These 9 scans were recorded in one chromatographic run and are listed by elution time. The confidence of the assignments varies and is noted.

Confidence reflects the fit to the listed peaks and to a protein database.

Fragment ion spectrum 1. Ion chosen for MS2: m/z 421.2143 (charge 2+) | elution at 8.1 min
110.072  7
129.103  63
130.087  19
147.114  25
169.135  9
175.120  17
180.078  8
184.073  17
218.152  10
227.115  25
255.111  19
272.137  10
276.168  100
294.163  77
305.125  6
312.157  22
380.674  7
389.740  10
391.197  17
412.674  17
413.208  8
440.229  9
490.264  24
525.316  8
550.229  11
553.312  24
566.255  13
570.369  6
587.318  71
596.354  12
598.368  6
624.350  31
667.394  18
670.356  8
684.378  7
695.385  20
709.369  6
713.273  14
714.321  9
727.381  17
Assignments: {"y1": 175.120, "y2": 276.168, "y3": 391.197, "y4": 490.264, "y5": 587.318, "y5^2": 294.163, "b3": 184.073, "b4": 255.111, "b7": 566.255, "a4": 227.115, "internal-PVD": 312.157, "internal-PVDT": 413.208}
Candidates:
1) GS(-h2o)GAPVDTR	0.80

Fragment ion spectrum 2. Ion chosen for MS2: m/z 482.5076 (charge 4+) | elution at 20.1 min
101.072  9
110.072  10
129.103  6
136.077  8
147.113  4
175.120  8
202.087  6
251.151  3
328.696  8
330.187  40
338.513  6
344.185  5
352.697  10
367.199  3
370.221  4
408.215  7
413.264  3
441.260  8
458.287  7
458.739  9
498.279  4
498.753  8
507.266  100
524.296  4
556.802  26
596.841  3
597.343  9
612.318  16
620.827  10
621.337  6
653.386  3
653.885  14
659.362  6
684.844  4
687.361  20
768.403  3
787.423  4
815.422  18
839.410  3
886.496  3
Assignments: {"y1": 175.120, "y5^2": 328.696, "y7^2": 458.739, "y8^2": 507.266, "y8^3": 338.513, "y9^2": 556.802, "y10^2": 620.827, "b4": 370.221, "b5": 441.260, "b6": 524.296, "b7": 687.361, "b7^2": 344.185, "b8": 815.422, "b8^2": 408.215, "y6-17": 768.403, "y8-17^2": 498.753, "y10-17^2": 612.318, "a5": 413.264, "a7": 659.362, "a8": 787.423, "imm Q": 101.072, "imm Y": 136.077}
Candidates:
1) RVGGAT(-h2o)YQVPMEVRPER	0.90

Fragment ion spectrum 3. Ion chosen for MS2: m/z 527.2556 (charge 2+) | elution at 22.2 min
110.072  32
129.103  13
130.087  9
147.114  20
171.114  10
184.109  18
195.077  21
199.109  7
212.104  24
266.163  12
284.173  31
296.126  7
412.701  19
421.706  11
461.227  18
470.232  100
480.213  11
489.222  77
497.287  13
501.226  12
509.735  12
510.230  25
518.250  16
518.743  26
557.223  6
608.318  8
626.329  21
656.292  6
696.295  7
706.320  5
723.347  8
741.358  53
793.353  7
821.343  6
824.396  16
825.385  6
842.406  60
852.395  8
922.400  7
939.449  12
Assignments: {"y1": 147.114, "y2": 284.173, "y4": 497.287, "y5": 626.329, "y6": 741.358, "y7": 842.406, "y7^2": 421.706, "y8": 939.449, "y8^2": 470.232, "b2": 212.104, "b5": 557.223, "y1-18": 129.103, "y1-17": 130.087, "y2-18": 266.163, "y5-18": 608.318, "y6-18": 723.347, "y7-18": 824.396, "y7-17": 825.385, "y7-18^2": 412.701, "y8-18^2": 461.227, "b2-17": 195.077, "b3-17": 296.126, "a2": 184.109, "precursor-18^2": 518.250, "precursor-17^2": 518.743, "internal-PT-28": 171.114, "internal-PT": 199.109, "internal-PTDENV": 656.292, "imm H": 110.072}
Candidates:
1) NPTDENVHK	0.99

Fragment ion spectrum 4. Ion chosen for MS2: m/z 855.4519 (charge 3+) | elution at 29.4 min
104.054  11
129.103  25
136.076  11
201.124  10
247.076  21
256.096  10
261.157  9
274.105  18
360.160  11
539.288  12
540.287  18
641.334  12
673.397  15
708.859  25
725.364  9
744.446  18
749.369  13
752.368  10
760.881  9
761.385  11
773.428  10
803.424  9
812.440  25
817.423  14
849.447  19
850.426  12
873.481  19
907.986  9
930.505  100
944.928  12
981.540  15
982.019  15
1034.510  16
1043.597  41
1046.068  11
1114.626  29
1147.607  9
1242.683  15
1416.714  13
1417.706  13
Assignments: {"y6": 673.397, "y7": 744.446, "y8": 873.481, "y9": 930.505, "y10": 1043.597, "y11": 1114.626, "y12": 1242.683, "y17^2": 907.986, "y18^2": 981.540, "b2": 247.076, "b3": 360.160, "b6": 749.369, "b7": 850.426, "b12^2": 725.364, "b13^2": 760.881, "b14^2": 817.423, "b13-17^2": 752.368, "precursor-17^3": 849.447, "internal-TV": 201.124, "imm M": 104.054, "b13^2 iso1": 761.385}
Candidates:
1) MDLNKFTQKSQQAIGEAQTVAVR as its M+1 isotope	0.99

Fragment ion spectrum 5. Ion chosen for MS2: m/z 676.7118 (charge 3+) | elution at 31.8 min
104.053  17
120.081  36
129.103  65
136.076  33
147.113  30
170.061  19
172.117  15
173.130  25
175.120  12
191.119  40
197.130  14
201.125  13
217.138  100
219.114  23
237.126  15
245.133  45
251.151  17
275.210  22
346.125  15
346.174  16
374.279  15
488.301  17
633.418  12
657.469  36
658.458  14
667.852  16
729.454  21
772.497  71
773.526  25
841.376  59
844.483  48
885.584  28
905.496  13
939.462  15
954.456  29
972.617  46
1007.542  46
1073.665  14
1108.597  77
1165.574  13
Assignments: {"y1": 147.113, "y2": 275.210, "y3": 374.279, "y6": 657.469, "y7": 772.497, "y8": 885.584, "y9": 972.617, "y10": 1073.665, "b2": 219.114, "b7": 841.376, "b8": 954.456, "y1-18": 129.103, "a2": 191.119, "internal-SL-28": 173.130, "internal-SL": 201.125, "imm F": 120.081, "imm Y": 136.076}
Candidates:
1) AFYKDTDLTSLDGLIVKK as its M+1 isotope	0.99

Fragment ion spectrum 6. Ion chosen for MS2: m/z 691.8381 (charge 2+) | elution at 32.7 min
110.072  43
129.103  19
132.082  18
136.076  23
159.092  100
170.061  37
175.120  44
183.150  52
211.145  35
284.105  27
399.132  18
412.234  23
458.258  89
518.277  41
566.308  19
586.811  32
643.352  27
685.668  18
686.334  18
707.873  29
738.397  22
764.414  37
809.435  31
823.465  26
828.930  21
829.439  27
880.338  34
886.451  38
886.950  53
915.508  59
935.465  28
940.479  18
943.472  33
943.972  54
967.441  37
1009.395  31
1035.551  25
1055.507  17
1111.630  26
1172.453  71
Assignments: {"y1": 175.120, "y4": 566.308, "y6": 738.397, "y7": 809.435, "y8": 940.479, "y9": 1055.507}
Candidates:
1) AGPTDMAATPFFR as its M+1 isotope	0.90

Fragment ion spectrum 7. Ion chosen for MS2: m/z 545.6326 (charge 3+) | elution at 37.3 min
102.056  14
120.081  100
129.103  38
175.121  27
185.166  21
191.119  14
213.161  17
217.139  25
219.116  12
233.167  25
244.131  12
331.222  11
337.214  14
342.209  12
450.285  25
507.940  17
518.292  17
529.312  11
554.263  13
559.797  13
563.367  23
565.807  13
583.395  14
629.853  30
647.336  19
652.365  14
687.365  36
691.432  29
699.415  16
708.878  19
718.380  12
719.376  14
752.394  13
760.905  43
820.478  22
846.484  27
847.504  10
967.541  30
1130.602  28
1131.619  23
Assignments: {"y1": 175.121, "y3": 450.285, "y4": 563.367, "y5": 691.432, "y6": 820.478, "y7": 967.541, "y8": 1130.602, "y8^2": 565.807, "y9^2": 629.853, "y10^2": 687.365, "y11^2": 760.905, "y11-17^2": 752.394, "b4-17^2": 244.131, "a2": 233.167, "internal-FDKY": 554.263, "imm E": 102.056, "imm F": 120.081}
Candidates:
1) IFDKYFEQLFKR as its M+1 isotope	0.99

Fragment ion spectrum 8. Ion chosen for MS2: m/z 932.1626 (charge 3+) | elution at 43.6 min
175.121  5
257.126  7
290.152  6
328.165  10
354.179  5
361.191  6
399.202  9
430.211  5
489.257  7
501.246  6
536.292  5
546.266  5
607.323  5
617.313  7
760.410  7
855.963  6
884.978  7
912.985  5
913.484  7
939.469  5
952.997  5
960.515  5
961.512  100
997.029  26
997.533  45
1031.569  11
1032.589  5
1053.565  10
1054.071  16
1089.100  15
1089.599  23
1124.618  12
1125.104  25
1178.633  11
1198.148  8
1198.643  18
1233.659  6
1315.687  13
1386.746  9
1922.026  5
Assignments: {"y1": 175.121, "y3": 489.257, "y6": 760.410, "y8": 960.515, "y9": 1031.569, "y10": 1178.633, "y11": 1315.687, "y12": 1386.746, "y15^2": 855.963, "y17^2": 912.985, "y18": 1922.026, "y18^2": 961.512, "y19^2": 997.029, "y20^2": 1053.565, "y21^2": 1089.100, "y22^2": 1124.618, "y23^2": 1198.148, "y24^2": 1233.659, "b4": 328.165, "b5": 399.202, "b6": 546.266, "b7": 617.313, "y18-17^2": 952.997, "internal-AGQ": 257.126, "internal-AFA": 290.152, "internal-AFAA": 361.191, "y17^2 iso1": 913.484, "y19^2 iso1": 997.533, "y20^2 iso1": 1054.071, "y21^2 iso1": 1089.599, "y23^2 iso1": 1198.643}
Candidates:
1) AAGQAFAALAPGGPNLAHFATVSAIWQR as its M+1 isotope	0.99

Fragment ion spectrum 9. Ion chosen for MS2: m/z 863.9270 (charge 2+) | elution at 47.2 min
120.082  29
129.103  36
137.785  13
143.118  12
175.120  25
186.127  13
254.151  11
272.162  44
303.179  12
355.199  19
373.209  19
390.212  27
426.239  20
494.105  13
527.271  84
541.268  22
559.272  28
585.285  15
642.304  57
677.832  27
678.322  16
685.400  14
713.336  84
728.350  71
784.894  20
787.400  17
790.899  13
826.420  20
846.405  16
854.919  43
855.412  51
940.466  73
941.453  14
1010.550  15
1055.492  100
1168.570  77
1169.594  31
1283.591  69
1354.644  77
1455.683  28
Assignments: {"y1": 175.120, "y3": 303.179, "y4": 390.212, "y5": 527.271, "y6": 642.304, "y7": 713.336, "y8": 826.420, "y9": 940.466, "y10": 1055.492, "y11": 1168.570, "y13": 1354.644, "y13^2": 677.832, "y14": 1455.683, "y14^2": 728.350, "y15^2": 784.894, "b3": 272.162, "b4": 373.209, "b6": 559.272, "b3-18": 254.151, "b4-18": 355.199, "b5-18": 426.239, "b6-18": 541.268, "precursor-18^2": 854.919, "precursor-17^2": 855.412}
Candidates:
1) TGLTADLDNLADHSGAR	0.99

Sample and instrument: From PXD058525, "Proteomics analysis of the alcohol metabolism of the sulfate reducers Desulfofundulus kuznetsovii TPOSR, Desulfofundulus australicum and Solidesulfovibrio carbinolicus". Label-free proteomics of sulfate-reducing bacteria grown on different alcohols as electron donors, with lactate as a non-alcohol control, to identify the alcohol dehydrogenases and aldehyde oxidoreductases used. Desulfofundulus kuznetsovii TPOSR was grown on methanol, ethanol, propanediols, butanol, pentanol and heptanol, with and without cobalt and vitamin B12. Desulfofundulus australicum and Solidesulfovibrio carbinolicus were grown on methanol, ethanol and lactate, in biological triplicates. Sample conditions: material: cells; genotype: wild type; treatment: electron donor: methanol; dose: 20 mM; medium: sulfate basal medium with cobalt and vitamin B12; time: mid-exponential phase. Proteins were cut into peptides with trypsin. Which instrument and fragmentation? Orbitrap Exploris 480 and HCD.